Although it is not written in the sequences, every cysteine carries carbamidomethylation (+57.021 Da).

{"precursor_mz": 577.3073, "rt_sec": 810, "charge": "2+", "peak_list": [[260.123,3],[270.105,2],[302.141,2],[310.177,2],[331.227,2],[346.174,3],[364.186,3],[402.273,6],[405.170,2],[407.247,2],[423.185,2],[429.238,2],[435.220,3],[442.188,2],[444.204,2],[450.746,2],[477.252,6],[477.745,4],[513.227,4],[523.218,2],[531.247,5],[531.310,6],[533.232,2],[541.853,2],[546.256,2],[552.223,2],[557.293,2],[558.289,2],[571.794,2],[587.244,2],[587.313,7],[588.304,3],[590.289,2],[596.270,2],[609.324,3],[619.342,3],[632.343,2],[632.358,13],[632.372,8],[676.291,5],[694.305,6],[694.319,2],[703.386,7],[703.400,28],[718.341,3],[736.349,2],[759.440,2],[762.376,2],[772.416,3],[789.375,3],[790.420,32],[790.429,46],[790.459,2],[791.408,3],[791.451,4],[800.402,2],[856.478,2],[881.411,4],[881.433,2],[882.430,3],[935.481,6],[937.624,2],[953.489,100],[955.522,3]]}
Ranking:
1. TVYSATEAAIK (firm)
PTMs: none
Precursor error: -2.3 ppm
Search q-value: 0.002
Measured neutral mass: 1152.600 Da
Termini: one end was not made by the enzyme
Residues whose order the peaks leave open: T1-V2, A8-K11
Annotation: [(260.123, "internal-SAT"), (346.174, "b3-H2O"), (364.186, "b3"), (402.273, "y4"), (423.185, "internal-YSAT"), (477.252, "y9(2+)"), (531.310, "y5"), (632.358, "y6"), (703.400, "y7"), (772.416, "y8-H2O"), (790.429, "y8"), (935.481, "y9-H2O"), (953.489, "y9")]

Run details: Species of origin: Caulobacter vibrioides. Conditions of this sample: material: whole cells (total protein fraction). enzyme=trypsin. The spectra were recorded on timsTOF Pro.